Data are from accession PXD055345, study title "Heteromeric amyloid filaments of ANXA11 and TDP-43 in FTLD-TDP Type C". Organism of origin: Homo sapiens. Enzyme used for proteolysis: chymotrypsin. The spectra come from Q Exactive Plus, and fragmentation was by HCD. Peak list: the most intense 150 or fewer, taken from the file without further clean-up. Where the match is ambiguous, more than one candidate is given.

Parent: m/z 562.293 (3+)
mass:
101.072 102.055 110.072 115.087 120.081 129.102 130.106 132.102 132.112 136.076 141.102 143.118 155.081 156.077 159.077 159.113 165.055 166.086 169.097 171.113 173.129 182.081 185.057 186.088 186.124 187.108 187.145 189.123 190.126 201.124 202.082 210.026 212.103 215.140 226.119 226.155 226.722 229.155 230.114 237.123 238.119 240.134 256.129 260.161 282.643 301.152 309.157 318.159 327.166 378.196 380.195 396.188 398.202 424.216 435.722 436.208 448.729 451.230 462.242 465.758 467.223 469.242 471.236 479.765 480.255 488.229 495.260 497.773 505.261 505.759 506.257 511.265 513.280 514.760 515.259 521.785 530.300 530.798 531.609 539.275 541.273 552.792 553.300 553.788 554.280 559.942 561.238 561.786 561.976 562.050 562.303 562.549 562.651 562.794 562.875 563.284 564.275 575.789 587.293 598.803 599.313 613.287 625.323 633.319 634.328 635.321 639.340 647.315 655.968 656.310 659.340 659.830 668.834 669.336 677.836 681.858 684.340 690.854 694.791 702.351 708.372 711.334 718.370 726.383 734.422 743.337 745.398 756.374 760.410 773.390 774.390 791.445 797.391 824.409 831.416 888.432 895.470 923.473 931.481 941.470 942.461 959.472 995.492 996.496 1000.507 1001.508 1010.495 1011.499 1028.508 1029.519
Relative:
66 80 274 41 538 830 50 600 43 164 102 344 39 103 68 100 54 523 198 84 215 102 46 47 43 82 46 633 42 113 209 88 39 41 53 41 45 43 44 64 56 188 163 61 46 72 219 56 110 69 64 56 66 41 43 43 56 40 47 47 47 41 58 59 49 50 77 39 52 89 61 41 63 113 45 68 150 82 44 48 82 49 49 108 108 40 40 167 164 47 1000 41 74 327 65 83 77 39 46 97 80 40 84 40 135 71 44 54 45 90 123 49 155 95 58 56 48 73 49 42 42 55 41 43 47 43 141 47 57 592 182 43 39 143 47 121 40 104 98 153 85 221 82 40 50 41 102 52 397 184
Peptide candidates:
1) SVGRQSSAPASPAASAAGL - 99%
Formula: C69H117N23O26
Monoisotopic mass: 1683.8540 Da
Intensity explained: 38%
Cleavages seen: 12 of 18
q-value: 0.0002
Fragment ions: Imm-Q = 101.07 | y1 = 132.10 | a2 = 159.11 | b2-H2O = 169.10 | y2-H2O = 171.11 | b2 = 187.11 | y2 = 189.12 | y2 13C = 190.13 | int. AAS-H2O = 212.10 | b3-H2O = 226.12 | int. AAS = 230.11 | int. SAP-H2O = 238.12 | int. APA = 240.13 | int. SAP = 256.13 | y3 = 260.16 | int. AASA = 301.15 | int. SAPA = 327.17 | b8-H2O++ = 378.20 | int. PAASA = 398.20 | int. PASPA = 424.22 | b9++ = 435.72 | b10-H2O++ = 462.24 | int. PAASAA = 469.24 | b10++ = 471.24 | int. PASPAA = 495.26 | b11-H2O++ = 505.76 | b11-H2O++ 13C = 506.26 | b5-NH3 = 511.27 | b11++ = 514.76 | b11++ 13C = 515.26 | b12-H2O++ = 554.28 | b13++ = 598.80 | b14-H2O++ = 625.32 | b14++ = 634.33 | y8-H2O = 639.34 | b15-H2O++ = 668.83 | b15-H2O++ 13C = 669.34 | b15++ = 677.84 | b7-H2O = 684.34 | b7 = 702.35 | y9-H2O = 726.38 | a8 = 745.40 | b8-NH3 = 756.37 | b8 = 773.39 | b8 13C = 774.39 | b10-H2O = 923.47 | b10 = 941.47 | b11-H2O = 1010.50 | b11-H2O 13C = 1011.50 | b11 = 1028.51 | b11 13C = 1029.52